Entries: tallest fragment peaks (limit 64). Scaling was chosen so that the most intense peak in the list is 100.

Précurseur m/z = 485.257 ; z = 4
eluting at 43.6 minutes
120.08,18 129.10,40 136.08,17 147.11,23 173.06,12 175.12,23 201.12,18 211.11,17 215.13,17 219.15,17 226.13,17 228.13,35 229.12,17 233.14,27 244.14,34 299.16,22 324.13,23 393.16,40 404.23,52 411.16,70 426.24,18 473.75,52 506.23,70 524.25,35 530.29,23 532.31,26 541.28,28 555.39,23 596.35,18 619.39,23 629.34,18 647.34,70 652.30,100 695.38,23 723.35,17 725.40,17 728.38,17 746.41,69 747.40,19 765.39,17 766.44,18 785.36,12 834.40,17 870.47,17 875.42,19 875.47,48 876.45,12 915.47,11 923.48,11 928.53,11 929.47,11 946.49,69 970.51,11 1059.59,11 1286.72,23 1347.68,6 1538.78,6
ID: DHASIQLNIAEVDKATGR (confidence 50%); else DHASIQINIAEVDKATGR (confidence 50%)
Leucine and isoleucine cannot be told apart here.
Precursor neutral mass: 1936.999 Da
Annotated peaks, taking the likeliest candidate: 175.12 -> y1 | 201.12 -> int. SI | 211.11 -> int. EV-H2O | 228.13 -> int. LN | 229.12 -> int. EV | 324.13 -> b3 | 393.16 -> b4-H2O | 404.23 -> y4 | 411.16 -> b4 | 473.75 -> y9(2+) | 506.23 -> b5-H2O | 524.25 -> b5 | 530.29 -> y10(2+) | 532.31 -> y5 | 629.34 -> y6-H2O | 647.34 -> y6 | 652.30 -> b6 | 746.41 -> y7 | 765.39 -> b7 | 875.47 -> y8 | 929.47 -> y9-NH3 | 946.49 -> y9 | 1059.59 -> y10 | 1286.72 -> y12

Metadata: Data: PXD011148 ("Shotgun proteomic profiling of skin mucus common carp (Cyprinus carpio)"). The sample comes from Cyprinus carpio. Experimental condition: material: skin mucus; treatment: Ichthyophthirius multifiliis exposure by cohabitation; time: 9 days post-exposure; group: exposed 9 days. Peptides were generated by digestion with trypsin. The instrument was TripleTOF 5600.